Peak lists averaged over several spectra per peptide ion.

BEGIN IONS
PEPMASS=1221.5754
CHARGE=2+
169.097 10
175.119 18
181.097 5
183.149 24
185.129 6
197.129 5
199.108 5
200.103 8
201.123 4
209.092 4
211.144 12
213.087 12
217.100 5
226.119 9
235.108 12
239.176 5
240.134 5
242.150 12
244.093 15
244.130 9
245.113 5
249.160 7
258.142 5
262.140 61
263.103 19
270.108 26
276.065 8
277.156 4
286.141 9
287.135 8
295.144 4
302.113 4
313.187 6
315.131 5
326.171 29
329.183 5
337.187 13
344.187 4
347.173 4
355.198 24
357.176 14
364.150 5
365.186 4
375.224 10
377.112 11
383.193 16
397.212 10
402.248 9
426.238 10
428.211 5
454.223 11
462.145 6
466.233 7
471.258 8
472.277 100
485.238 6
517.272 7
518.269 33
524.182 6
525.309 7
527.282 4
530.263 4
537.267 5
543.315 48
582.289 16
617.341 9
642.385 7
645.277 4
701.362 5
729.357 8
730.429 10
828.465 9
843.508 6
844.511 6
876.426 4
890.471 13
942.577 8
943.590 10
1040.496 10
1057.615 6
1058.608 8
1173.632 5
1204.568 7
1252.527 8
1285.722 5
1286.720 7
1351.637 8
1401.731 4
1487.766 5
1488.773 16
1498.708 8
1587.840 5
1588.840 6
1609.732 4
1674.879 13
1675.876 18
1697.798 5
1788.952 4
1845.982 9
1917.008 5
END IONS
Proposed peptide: FDTPNGLAQFFTC(cam)DWVAPIDK
How sure: 0.99
Formula: C113H160N26O33S
Share of listed intensity explained: 38%
Taxon: Escherichia coli
Residues whose order the peaks leave open: F1-D2, P4-L7, A8-Q9, T12-D14, D20-K21
Fragment matches: {"262.140": "y2", "375.224": "y3", "472.277": "y4", "543.315": "y5", "642.385": "y6", "828.465": "y7", "1204.568": "y10", "1351.637": "y11", "1498.708": "y12", "1697.798": "y14", "263.103": "b2", "364.150": "b3", "244.130": "y2-H2O", "245.113": "y2-NH3", "1609.732": "y13-NH3", "235.108": "a2", "242.150": "GLA internal", "313.187": "LAQ internal", "326.171": "PID internal", "347.173": "AQF internal", "377.112": "TC(cam)D internal", "397.212": "APID internal", "462.145": "C(cam)DW internal", "524.182": "FTC(cam)D internal"}

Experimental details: The sample is from Escherichia coli. MS2 fragmentation method: HCD.